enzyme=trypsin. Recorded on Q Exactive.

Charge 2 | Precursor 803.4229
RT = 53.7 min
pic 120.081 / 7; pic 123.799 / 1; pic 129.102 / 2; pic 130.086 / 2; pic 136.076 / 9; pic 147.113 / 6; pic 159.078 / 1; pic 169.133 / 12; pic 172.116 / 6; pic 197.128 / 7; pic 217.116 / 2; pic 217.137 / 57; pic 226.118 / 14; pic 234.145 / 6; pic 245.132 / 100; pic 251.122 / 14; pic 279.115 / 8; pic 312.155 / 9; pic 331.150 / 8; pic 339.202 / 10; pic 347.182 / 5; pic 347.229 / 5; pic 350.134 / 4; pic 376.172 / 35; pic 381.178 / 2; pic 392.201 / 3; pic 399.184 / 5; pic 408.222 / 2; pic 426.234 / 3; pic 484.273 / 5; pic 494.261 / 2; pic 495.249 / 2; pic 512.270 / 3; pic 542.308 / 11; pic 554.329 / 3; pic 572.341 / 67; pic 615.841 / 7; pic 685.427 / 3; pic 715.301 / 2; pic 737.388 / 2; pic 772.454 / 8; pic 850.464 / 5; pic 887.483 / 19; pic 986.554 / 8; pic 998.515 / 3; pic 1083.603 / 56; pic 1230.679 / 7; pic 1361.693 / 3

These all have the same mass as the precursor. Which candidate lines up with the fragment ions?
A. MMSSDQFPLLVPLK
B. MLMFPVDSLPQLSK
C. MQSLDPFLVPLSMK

Option: B; peptide: MLMFPVDSLPQLSK.

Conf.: 99%
Labelled peaks: 147.113 y1+ +K; 234.145 y2+ +S; 347.229 y3+ +L; 572.341 y5+ +PQ; 685.427 y6+ +L; 772.454 y7+ +S; 887.483 y8+ +D; 986.554 y9+ +V; 1083.603 y10+ +P; 542.308 y10++; 1230.679 y11+ +F; 615.841 y11++; 245.132 b2+ +ML; 376.172 b3+ +M; 129.102 y1-H2O+; 130.086 y1-NH3+; 217.116 y2-NH3+; 554.329 y5-H2O+; 217.137 a2+; 169.133 int(PV-CO); 197.128 int(PV); 226.118 int(PQ); 251.122 int(MF-CO); 279.115 int(MF); 312.155 int(PVD); 339.202 int(LPQ); 392.201 int(LMF); 426.234 int(SLPQ); 512.270 int(PVDSL); 120.081 imm F